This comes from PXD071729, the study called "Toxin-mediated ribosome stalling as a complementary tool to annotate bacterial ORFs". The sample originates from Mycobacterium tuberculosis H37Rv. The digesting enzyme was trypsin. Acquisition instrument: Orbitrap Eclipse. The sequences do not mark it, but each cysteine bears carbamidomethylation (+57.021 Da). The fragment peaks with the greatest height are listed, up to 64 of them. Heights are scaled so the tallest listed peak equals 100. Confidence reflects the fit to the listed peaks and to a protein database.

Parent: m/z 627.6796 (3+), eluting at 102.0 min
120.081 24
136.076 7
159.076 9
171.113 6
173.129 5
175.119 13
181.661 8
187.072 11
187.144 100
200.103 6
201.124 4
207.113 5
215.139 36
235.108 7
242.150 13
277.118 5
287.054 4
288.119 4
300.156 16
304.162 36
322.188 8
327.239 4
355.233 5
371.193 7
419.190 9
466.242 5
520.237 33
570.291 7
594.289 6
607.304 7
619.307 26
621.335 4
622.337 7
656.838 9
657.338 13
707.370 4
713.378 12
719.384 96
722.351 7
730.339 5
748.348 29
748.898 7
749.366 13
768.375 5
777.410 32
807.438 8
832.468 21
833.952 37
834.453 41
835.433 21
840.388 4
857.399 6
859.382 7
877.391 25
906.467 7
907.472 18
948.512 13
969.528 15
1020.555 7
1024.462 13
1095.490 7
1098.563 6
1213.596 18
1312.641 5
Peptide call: TLLGALVDEHLPGVQYR (99%)
Calculated mass: 1880.0156 Da
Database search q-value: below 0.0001
From protein: Putative cystathionine beta-lyase (Rv2294, P9WQ83)
Position in protein: 301-317
Species: Mycobacterium tuberculosis
Neutral mass: 1880.017 Da
Assigned peaks: 187.144: a(2); 719.384: y(6); 834.453: y(15)++ isotope; 833.952: y(15)++; 215.139: b(2); 777.410: y(14)++; 832.468: y(7); 1213.596: y(10); 969.528: y(8); 175.119: y(1); 657.338: y(11)++ isotope; 242.150: LGA internal; 713.378: y(12)++; 656.838: y(11)++; 607.304: y(10)++; 748.898: y(13)++; 136.076: immonium Y; 622.337: y(5); 171.113: LG internal; 1098.563: y(9); 466.242: y(3); 355.233: LLGA internal
Apparently also in the isolation window: DALAQASEAFEEVTDER (3+, m/z 627.62): 187.072: b(2); 300.156: b(3); 304.162: y(2); 371.193: b(4); 419.190: y(3); 520.237: y(4); 570.291: b(6); 619.307: y(5); 748.348: y(6); 857.399: b(9); 877.391: y(7); 1024.462: y(8); 1095.490: y(9)